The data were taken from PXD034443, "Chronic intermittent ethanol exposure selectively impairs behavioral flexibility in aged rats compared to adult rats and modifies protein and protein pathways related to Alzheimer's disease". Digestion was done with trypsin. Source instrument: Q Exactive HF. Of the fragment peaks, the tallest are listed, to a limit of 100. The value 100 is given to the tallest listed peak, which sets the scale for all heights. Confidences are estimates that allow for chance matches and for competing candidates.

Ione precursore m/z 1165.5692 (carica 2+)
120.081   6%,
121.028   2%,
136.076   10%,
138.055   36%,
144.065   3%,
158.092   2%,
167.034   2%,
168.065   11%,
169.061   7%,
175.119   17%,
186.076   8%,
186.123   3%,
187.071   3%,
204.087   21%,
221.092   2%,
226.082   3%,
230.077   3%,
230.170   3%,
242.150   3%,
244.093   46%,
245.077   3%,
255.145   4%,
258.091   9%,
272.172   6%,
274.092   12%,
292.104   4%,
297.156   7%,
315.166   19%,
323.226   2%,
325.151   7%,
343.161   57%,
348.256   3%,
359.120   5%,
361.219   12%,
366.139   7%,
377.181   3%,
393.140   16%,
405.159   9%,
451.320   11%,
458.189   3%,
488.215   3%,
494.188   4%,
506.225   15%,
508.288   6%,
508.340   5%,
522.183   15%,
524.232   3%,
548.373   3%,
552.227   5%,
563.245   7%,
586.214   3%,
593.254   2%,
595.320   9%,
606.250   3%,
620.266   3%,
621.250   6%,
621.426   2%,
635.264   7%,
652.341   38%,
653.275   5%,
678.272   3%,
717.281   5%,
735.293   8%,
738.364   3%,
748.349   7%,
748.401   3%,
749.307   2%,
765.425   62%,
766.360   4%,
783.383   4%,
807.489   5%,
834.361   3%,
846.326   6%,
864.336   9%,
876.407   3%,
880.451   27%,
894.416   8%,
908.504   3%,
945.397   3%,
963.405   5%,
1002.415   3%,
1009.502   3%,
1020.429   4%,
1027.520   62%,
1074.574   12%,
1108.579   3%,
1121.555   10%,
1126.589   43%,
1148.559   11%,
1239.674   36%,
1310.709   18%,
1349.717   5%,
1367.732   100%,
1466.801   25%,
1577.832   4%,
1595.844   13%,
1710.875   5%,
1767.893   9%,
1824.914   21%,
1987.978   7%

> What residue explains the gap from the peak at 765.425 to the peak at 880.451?
The distance between the peaks is 115.026, which fits the residue mass of aspartate (D), 115.027.

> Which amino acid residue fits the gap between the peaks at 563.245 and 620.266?
The match is glycine (G): gap 57.021, residue mass 57.021.

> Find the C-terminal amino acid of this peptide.
R = arginine.

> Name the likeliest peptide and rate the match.
(ac)-SGGVYGGDEVGALVFDIGSFSVR
Probability: 0.99

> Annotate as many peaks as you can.
120.08,Imm-F
136.08,Imm-Y
158.09,y1-NH3+
169.06,b2-H2O+
175.12,y1+
187.07,b2+
221.09,YG internal
226.08,b3-H2O+
230.08,GGD internal
242.15,GAL internal
244.09,b3+
245.08,DE internal
315.17,a4+
325.15,b4-H2O+
343.16,b4+
359.12,GGDE internal
361.22,y3+
377.18,GGVY internal
393.14,YGGD internal
488.22,b5-H2O+
506.23,b5+
508.29,y4+
563.25,b6+
595.32,y5+
620.27,b7+
652.34,y6+
717.28,b8-H2O+
735.29,b8+
748.40,y7-NH3+
765.43,y7+
846.33,b9-H2O+
864.34,b9+
880.45,y8+
945.40,b10-H2O+
963.41,b10+
1002.42,b11-H2O+
1009.50,y9-H2O+
1020.43,b11+
1027.52,y9+
1108.58,y10-H2O+
1126.59,y10+
1239.67,y11+
1310.71,y12+
1349.72,y13-H2O+
1367.73,y13+
1466.80,y14+
1577.83,y15-H2O+
1595.84,y15+
1710.88,y16+
1767.89,y17+
1824.91,y18+
1987.98,y19+